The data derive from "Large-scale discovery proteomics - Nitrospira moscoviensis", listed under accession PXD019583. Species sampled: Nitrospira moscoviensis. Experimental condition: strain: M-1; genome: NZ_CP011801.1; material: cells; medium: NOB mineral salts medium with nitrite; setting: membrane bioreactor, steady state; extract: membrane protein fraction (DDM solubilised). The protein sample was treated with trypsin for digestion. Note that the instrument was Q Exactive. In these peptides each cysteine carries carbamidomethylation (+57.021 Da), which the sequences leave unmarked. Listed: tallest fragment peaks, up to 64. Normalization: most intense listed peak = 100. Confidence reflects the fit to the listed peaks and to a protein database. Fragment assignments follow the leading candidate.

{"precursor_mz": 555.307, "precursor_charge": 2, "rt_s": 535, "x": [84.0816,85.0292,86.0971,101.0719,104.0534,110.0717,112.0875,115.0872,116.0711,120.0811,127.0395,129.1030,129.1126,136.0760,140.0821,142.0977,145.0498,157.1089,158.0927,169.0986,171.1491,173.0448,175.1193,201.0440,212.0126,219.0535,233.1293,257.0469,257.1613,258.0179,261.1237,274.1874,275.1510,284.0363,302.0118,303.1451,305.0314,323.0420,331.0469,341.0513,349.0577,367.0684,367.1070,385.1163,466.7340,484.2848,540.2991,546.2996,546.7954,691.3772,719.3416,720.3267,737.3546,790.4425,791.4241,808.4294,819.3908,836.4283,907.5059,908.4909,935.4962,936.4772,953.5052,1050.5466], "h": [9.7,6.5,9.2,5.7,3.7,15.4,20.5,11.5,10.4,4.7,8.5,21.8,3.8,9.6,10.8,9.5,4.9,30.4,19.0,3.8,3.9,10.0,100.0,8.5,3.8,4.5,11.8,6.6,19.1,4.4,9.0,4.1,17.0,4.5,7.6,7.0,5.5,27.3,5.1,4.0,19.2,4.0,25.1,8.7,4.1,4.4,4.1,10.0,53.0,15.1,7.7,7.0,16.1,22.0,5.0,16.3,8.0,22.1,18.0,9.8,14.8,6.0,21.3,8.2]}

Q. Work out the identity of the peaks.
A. 112.09 R-NH3 immonium | 129.11 a1 | 136.08 Y immonium | 157.11 y1-H2O | 158.09 y1-NH3 | 175.12 y1 | 257.16 y2-NH3 | 274.19 y2 | 303.15 b2-NH3 | 546.30 precursor-H2O^2 | 546.80 precursor-NH3^2 | 691.38 y7 | 719.34 b7-H2O | 720.33 b7-NH3 | 737.35 b7 | 790.44 y8 | 808.43 a8 | 836.43 b8 | 907.51 a9 | 935.50 b9 | 936.48 y9-NH3 | 953.51 y9

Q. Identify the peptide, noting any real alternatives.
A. RYVGSSSVVR, probability 99%

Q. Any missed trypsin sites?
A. 1 skipped, after R1.

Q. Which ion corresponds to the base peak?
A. The peak at m/z 175.1193 comes from y1, that is, the last residue (R), charge 1+.